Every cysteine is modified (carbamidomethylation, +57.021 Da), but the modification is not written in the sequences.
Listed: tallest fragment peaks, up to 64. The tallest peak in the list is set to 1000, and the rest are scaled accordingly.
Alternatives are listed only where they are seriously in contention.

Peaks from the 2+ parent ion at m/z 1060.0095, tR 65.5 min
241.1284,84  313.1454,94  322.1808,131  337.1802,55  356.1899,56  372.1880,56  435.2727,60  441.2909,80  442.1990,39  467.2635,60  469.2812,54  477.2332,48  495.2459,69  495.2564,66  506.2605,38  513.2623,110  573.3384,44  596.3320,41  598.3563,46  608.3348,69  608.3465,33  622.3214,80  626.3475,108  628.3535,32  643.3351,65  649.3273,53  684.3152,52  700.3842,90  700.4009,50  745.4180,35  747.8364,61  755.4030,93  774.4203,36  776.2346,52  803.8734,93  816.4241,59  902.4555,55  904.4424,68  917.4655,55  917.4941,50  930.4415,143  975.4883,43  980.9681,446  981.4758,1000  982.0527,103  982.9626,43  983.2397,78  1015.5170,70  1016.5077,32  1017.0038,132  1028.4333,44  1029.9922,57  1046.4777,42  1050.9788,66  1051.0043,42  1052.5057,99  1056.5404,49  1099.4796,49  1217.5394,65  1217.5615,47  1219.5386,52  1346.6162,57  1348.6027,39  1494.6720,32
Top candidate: SAPGSLIFEATDDDQHLFR - 99%
Molecular formula: C93H139N25O32
Monoisotopic mass: 2118.0018 Da
Share of listed intensity explained: 54%
Protein match: Cadherin-17 (CDH17, Q12864)
Position in protein: 681-699
Species: Homo sapiens
Measured neutral mass: 2118.004 Da
Termini: one end was not made by the enzyme
Order taken from the database: P3-G4, S5-L6, A10-D12, Q15-H16, F18-R19
Marked peaks: b4 313.1454; y2 322.1808; y3 435.2727; b6-H2O 495.2564; b6 513.2623; a7 598.3563; b7-H2O 608.3348; b7 626.3475; y5 700.3842; b8-H2O 755.4030; y13^2 803.8734; b9 902.4555; y7 930.4415; y17^2 980.9681; y17^2 isotope 981.4758; y18^2 1016.5077; y8-NH3 1028.4333; p-H2O^2 1051.0043; b11-H2O 1056.5404; y10 1217.5615; y11 1346.6162

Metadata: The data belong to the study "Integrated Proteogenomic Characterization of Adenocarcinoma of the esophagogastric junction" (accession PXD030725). Derived from Homo sapiens. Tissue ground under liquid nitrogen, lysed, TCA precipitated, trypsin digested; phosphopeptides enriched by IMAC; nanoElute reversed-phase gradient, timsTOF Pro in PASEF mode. Sample details: material: esophagogastric junction tissue. The proteins underwent trypsin digestion.